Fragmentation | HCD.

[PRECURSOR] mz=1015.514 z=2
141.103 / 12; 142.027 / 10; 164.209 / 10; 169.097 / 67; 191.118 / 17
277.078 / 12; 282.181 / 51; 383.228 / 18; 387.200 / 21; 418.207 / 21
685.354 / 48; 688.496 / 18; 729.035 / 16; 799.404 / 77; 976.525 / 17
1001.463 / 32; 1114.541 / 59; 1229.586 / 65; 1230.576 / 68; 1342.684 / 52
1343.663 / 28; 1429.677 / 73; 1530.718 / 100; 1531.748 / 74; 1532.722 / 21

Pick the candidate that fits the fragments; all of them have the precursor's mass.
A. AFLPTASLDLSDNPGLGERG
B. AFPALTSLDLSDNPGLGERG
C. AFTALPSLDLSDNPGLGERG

B, that is, AFPALTSLDLSDNPGLGERG.

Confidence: firm, 99%
Annotated peaks:
| m/z | ion |
|---|---|
| 1530.72 | y15 |
| 799.40 | y8 |
| 1429.68 | y14 |
| 169.10 | int. PA |
| 1229.59 | y12 |
| 1114.54 | y11 |
| 1342.68 | y13 |
| 282.18 | int. PAL |
| 685.35 | y7 |
| 1001.46 | y10 |
| 418.21 | y4 |
| 387.20 | b4 |
| 383.23 | int. PALT |
| 191.12 | a2 |
| 141.10 | int. PA-CO |